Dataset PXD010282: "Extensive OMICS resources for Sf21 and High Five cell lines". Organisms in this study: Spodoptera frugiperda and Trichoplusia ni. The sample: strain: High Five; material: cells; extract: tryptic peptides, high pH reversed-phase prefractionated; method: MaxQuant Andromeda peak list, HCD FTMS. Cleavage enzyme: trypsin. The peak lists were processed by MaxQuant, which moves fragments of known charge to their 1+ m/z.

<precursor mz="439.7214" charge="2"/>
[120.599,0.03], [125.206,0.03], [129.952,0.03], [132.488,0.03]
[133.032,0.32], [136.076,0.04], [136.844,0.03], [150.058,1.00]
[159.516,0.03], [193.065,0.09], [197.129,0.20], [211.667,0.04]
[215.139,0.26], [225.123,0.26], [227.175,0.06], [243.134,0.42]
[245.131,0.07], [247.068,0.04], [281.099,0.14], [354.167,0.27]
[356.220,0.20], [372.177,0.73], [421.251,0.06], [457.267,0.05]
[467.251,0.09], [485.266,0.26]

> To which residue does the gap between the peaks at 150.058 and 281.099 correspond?
Measured gap 131.041 versus residue mass 131.040: a match to methionine (M).

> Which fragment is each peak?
{"150.058": "y1", "281.099": "y2", "243.134": "b2", "372.177": "b3", "485.266": "b4", "225.123": "b2-H2O", "354.167": "b3-H2O", "467.251": "b4-H2O", "215.139": "a2", "457.267": "a4", "227.175": "int. IL", "245.131": "int. LM", "356.220": "int. LEI"}

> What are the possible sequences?
#1 ELEILMM [98%]

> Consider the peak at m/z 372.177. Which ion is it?
The ion b3 accounts for m/z 372.177: the first 3 residues (ELE), charge 1+.

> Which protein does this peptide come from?
Large ribosomal subunit protein eL32 (RpL32, Q962T1, Spodoptera frugiperda), residues 83 to 89; number of other genes with the same peptide: 1.

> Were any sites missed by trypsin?
Zero.